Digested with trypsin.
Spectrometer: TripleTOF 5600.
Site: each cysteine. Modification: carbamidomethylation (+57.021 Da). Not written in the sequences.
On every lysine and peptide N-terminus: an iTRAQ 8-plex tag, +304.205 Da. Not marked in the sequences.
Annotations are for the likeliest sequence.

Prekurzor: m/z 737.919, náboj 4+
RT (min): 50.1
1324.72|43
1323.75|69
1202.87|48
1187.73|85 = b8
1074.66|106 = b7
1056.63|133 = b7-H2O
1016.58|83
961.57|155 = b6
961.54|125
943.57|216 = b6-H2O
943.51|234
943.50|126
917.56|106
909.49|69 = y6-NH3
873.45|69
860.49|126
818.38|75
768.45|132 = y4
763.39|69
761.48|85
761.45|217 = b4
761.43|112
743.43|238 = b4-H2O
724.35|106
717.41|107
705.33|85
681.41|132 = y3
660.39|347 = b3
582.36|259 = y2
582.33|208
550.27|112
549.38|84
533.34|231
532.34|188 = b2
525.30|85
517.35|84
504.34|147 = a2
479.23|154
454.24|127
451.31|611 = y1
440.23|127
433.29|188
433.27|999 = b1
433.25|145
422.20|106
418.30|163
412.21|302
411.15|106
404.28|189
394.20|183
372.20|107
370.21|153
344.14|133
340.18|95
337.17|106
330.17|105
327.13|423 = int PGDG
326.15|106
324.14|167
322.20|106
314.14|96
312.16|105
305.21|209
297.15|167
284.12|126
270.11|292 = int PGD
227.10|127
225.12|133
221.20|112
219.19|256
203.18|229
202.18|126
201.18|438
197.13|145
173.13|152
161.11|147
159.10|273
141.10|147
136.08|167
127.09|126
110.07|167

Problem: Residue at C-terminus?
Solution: Lysine [K].

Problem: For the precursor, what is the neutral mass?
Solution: 2947.647 Da, calculated as (m/z − 1.00728) × 4.

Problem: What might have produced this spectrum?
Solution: QVQTVTLIPGDGIGPEISASVMK
Certainty: 99%
Other contenders: -